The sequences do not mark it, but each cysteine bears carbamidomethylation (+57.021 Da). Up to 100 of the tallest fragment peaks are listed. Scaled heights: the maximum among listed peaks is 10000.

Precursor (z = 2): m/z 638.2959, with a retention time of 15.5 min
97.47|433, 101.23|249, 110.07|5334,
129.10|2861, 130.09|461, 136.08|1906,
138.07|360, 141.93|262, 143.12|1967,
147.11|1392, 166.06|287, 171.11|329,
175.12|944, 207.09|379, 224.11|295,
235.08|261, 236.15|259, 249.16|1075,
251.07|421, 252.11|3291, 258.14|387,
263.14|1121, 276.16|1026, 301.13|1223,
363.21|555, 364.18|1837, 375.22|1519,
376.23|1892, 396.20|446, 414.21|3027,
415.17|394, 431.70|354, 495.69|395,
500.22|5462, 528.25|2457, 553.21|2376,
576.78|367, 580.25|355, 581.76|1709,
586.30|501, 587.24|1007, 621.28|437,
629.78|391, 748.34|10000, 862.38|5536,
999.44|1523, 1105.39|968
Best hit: IYHNPACGTSR (confidence 0.99)
Mods: only the fixed ones | Precursor mass error: -4.2 ppm | Matched intensity: 65% | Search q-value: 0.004 | Stretches of unproven order: P5-A6, C7-S10
Matched peaks:
- y1, 175.12
- y5, 580.25
- y7, 748.34
- y8, 862.38
- y8 2+, 431.70
- y9, 999.44
- y9 2+, 500.22
- y10 2+, 581.76
- b3, 414.21
- b4, 528.25
- b3-H2O, 396.20
- a2, 249.16
- precursor-NH3 2+, 629.78
- int HN-CO, 224.11
- int HN, 252.11
- int YH, 301.13
- int YHN, 415.17
- immonium H, 110.07
- immonium Y, 136.08

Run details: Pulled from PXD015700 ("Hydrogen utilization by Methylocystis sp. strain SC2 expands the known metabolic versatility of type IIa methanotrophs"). The sample originates from Methylocystis hydrogenophila. Conditions of this sample: strain: SC2; material: cells. Digestion was done with trypsin. Source instrument: Q Exactive.